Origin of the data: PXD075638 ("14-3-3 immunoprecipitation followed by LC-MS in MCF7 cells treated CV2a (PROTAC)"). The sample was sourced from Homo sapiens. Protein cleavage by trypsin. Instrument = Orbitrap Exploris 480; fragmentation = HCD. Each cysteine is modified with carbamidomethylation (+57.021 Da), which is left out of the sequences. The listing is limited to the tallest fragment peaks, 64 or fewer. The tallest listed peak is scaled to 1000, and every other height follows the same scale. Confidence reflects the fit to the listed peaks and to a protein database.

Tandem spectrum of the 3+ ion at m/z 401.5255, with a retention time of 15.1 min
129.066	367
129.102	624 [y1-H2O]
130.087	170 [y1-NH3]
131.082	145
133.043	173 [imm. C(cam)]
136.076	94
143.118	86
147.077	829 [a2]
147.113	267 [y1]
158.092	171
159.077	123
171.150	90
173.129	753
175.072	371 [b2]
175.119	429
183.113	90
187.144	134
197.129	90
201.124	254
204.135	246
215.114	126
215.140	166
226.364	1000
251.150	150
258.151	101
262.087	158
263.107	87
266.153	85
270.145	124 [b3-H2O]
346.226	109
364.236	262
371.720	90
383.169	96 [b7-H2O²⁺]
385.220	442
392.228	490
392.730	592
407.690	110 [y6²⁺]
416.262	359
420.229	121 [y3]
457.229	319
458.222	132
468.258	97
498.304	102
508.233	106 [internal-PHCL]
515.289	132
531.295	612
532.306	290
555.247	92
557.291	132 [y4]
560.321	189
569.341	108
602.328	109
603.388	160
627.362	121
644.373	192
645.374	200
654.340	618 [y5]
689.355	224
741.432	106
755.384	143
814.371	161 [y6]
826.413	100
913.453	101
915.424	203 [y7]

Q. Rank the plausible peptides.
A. SSLTCPHCLK
Confidence: firm
Likely also present: RLDIAGR/2 at m/z 400.74, with y1 175.119, b3 385.220, y4 416.262, b4 498.304, b5 569.341, y6 644.373